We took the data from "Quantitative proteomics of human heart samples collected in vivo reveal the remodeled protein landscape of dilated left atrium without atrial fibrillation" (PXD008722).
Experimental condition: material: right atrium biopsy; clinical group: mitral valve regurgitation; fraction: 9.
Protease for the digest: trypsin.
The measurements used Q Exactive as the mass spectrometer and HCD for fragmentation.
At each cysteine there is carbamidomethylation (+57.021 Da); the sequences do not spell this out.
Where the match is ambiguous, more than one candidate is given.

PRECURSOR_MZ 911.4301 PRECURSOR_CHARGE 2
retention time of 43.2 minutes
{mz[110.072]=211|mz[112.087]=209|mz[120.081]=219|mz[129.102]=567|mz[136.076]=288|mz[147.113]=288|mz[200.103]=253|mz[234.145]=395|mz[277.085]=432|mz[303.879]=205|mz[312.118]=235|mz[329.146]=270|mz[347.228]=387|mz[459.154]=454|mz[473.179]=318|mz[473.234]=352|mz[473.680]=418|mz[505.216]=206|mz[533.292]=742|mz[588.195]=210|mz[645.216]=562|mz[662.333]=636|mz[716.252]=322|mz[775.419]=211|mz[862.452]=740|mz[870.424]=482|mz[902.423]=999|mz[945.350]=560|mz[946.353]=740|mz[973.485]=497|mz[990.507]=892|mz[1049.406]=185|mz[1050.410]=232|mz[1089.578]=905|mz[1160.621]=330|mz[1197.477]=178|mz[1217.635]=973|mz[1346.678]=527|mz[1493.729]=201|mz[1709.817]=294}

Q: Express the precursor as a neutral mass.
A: 1820.846 Da, obtained as 2 × (m/z − 1.00728).

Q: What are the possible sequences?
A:
- QAEM(+15.99)EGAVQSIQ(+0.98)GELSK - 99%

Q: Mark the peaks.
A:
- 147.11: y1+
- 234.15: y2+
- 347.23: y3+
- 533.29: y5+
- 662.33: y6+
- 775.42: y7+
- 862.45: y8+
- 990.51: y9+
- 1089.58: y10+
- 1160.62: y11+
- 1217.64: y12+
- 1346.68: y13+
- 200.10: b2+
- 329.15: b3+
- 129.10: y1-H2O+
- 973.49: y9-NH3+
- 312.12: b3-NH3+
- 459.15: b4-NH3+
- 588.20: b5-NH3+
- 645.22: b6-NH3+
- 716.25: b7-NH3+
- 902.42: precursor-H2O++
- 277.09: internal EM(+15.99)

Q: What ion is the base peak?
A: The peak at m/z 902.423 is precursor-H2O++: the whole peptide after loss of water.

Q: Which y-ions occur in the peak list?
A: y1, y2, y3, y5, y6, y7, y8, y9, y10, y11, y12 and y13.

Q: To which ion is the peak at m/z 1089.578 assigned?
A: m/z 1089.578, ion y10+, the last 10 residues (VQSIQGELSK), charge 1+.

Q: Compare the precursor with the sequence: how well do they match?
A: Calculation gives m/z 911.4304, hence an error of -0.3 ppm.